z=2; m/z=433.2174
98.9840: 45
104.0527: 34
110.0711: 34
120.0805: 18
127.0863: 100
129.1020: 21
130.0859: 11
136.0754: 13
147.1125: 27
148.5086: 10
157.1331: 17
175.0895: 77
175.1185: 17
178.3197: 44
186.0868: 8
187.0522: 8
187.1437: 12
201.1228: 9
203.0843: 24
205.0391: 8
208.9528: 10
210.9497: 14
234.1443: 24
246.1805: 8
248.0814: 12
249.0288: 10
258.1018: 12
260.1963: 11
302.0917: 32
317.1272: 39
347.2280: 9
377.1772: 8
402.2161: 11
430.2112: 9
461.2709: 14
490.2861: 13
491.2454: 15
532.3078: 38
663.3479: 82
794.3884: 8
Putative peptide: AMMANLSK, probability 99%
Chemical formula: C35H64N10O11S2; Error: +0.6 ppm; Explained intensity: 46%; Cleavages seen: 7 of 7; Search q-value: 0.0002; Observed mass: 864.420 Da
Assignments:
m/z 663.35: y(6)
m/z 175.09: a(2)
m/z 317.13: int. MAN
m/z 532.31: y(5)
m/z 104.05: immonium M
m/z 147.11: y(1)
m/z 203.08: b(2)
m/z 234.14: y(2)
m/z 129.10: y(1)-H2O
m/z 461.27: y(4)
m/z 130.09: y(1)-NH3
m/z 430.21: int. MANL
m/z 347.23: y(3)
m/z 794.39: y(7)

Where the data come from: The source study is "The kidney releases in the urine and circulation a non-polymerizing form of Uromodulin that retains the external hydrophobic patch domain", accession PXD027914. The study asks whether a non-polymerizing form of uromodulin that keeps the external hydrophobic patch (THP+EHP) exists in urine and serum. Uromodulin was immunoprecipitated from human urine (after removing polymerizing THP) or from serum and digested with trypsin or chymotrypsin to map its C terminus by LC-MS/MS with different fragmentation modes. Experimental condition: organism: Homo sapiens; method: Orbitrap Fusion Lumos, trypsin digest, EThcD. Digestion of the proteins employed trypsin. Fragmentation used: HCD.